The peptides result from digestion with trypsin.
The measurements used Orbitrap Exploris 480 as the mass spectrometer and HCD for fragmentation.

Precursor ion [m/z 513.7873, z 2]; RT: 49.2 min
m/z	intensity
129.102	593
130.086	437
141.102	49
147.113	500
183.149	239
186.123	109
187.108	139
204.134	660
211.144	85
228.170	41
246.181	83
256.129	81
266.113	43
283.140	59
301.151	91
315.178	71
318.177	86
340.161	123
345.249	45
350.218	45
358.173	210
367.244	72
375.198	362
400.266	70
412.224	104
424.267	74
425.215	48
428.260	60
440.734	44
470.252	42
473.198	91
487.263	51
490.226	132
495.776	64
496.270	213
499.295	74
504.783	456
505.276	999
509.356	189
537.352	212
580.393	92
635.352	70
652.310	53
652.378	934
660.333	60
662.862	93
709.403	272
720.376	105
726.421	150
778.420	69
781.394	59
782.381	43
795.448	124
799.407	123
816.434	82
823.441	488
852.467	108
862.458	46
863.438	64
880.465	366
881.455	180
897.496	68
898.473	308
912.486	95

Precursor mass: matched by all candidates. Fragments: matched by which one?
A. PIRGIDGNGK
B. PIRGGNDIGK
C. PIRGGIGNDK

A, that is, PIRGIDGNGK. Count the b and y ions that match: 17 for A, 11 for B and 8 for C.

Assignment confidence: 0.99
Peak annotations: 147.11 y1; 204.13 y2; 318.18 y3; 375.20 y4; 490.23 y5; 660.33 y7; 816.43 y8; 211.14 b2; 367.24 b3; 424.27 b4; 537.35 b5; 652.38 b6; 709.40 b7; 823.44 b8; 412.22 b8^2; 880.47 b9; 440.73 b9^2; 129.10 y1-H2O; 130.09 y1-NH3; 186.12 y2-H2O; 187.11 y2-NH3; 301.15 y3-NH3; 358.17 y4-NH3; 473.20 y5-NH3; 799.41 y8-NH3; 912.49 y9-NH3; 350.22 b3-NH3; 635.35 b6-NH3; 862.46 b9-H2O; 863.44 b9-NH3; 183.15 a2; 509.36 a5; 795.45 a8; 852.47 a9; 504.78 precursor-H2O^2; 505.28 precursor-NH3^2